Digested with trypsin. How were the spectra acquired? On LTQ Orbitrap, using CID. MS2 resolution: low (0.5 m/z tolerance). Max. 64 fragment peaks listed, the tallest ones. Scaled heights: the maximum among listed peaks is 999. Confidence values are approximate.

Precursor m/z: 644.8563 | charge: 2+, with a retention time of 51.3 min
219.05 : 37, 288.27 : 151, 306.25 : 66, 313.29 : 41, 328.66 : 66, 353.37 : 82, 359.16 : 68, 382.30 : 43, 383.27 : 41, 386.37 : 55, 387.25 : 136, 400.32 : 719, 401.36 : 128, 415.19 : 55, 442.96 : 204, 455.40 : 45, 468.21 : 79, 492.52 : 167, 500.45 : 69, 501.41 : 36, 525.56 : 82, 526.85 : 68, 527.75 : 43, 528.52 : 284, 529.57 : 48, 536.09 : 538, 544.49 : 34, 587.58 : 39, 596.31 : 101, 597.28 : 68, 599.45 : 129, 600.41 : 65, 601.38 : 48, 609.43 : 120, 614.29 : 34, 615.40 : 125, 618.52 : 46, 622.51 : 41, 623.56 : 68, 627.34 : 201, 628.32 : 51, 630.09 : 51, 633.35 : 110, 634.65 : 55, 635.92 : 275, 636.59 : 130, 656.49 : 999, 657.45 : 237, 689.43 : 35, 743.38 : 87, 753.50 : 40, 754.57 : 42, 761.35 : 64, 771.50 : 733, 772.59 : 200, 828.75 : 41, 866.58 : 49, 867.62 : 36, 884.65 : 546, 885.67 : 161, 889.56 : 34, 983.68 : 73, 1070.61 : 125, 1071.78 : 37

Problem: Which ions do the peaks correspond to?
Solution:
400.32 y3
528.52 y4
599.45 y5
656.49 y6
771.50 y7
386.37 y7++
884.65 y8
442.96 y8++
983.68 y9
492.52 y9++
1070.61 y10
536.09 y10++
609.43 y11++
219.05 b2
306.25 b3
633.35 b6
761.35 b8
889.56 b9
382.30 y3-H2O
753.50 y7-H2O
866.58 y8-H2O
288.27 b3-H2O
387.25 b4-H2O
500.45 b5-H2O
615.40 b6-H2O
743.38 b8-H2O
635.92 prec-H2O++
401.36 y3 M+1
529.57 y4 M+1
600.41 y5 M+1
657.45 y6 M+1
772.59 y7 M+1
885.67 y8 M+1
1071.78 y10 M+1

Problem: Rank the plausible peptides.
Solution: AFSVLDGAKPQR - almost certain

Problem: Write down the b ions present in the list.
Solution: b2, b3, b6, b8 and b9.

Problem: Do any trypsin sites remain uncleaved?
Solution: Zero missed sites.

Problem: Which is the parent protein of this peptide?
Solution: Uncharacterized protein (GGE66_006744, A0A7W7E425, Rhizobium leguminosarum), residues 99 to 110.